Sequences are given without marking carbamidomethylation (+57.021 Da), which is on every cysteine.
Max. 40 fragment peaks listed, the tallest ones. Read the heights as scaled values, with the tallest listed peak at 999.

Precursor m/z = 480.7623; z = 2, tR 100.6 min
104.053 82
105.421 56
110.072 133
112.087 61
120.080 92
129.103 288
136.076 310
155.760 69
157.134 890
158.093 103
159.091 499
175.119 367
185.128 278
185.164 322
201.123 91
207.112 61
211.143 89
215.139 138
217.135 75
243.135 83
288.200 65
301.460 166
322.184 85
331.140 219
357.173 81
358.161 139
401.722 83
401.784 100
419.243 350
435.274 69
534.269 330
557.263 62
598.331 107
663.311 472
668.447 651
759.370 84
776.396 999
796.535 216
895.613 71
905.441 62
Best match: AILEDMLR
Match probability: 99%
Other contenders: n/a
Monoisotopic mass: 959.5110 Da
Bond coverage: 6 of 7
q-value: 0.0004
From protein: Long-chain-fatty-acid--CoA ligase (ACSL1, A0A0B8S0C6)
Residues: 634-641
Species: Sus scrofa
Precursor neutral mass: 959.510 Da
Order taken from the database: A1-I2
Explained peaks: 104.053 -> immonium M | 112.087 -> immonium R-NH3 | 157.134 -> a2+ | 158.093 -> y1-NH3+ | 175.119 -> y1+ | 185.128 -> b2+ | 215.139 -> internal LE-CO | 243.135 -> internal LE | 288.200 -> y2+ | 358.161 -> internal LED | 419.243 -> y3+ | 534.269 -> y4+ | 663.311 -> y5+ | 759.370 -> y6-NH3+ | 776.396 -> y6+

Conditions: Species sampled: Sus scrofa domesticus. Cleavage enzyme: trypsin. The instrument was Q Exactive HF, and the fragmentation method was HCD.